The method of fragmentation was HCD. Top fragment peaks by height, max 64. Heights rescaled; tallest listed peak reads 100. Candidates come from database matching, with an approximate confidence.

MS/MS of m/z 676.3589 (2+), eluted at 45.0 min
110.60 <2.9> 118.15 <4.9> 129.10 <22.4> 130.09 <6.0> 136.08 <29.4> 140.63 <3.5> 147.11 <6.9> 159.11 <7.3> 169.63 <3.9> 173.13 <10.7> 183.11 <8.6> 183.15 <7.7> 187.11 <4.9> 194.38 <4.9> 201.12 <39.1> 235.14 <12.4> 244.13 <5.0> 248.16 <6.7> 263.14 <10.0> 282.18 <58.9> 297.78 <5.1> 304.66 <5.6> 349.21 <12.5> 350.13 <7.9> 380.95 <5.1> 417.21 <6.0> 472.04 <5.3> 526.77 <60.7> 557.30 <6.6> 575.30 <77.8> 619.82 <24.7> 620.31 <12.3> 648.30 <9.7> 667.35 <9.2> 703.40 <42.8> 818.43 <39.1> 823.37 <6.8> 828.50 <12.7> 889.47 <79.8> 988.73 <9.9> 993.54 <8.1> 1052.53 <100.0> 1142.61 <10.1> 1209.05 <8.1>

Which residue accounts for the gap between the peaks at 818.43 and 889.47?
A residue mass of 71.04, that of alanine (A), matches the observed gap of 71.04.

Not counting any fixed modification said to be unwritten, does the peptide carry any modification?
Nope.

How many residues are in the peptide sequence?
The peptide is 12 residues long.

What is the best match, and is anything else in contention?
1) LSVYADKPETTK: very strong

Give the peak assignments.
y1-H2O 129.10, y1-NH3 130.09, imm. Y 136.08, y1 147.11, internal SV-CO 159.11, a2 173.13, b2-H2O 183.11, internal SV 187.11, b2 201.12, internal VY-CO 235.14, internal DK 244.13, y2 248.16, internal VY 263.14, b3-H2O 282.18, y3 349.21, internal YAD 350.13, y9 2+ 526.77, y5-H2O 557.30, y5 575.30, y11 2+ 619.82, parent-H2O 2+ 667.35, y6 703.40, y7 818.43, y8 889.47, y9 1052.53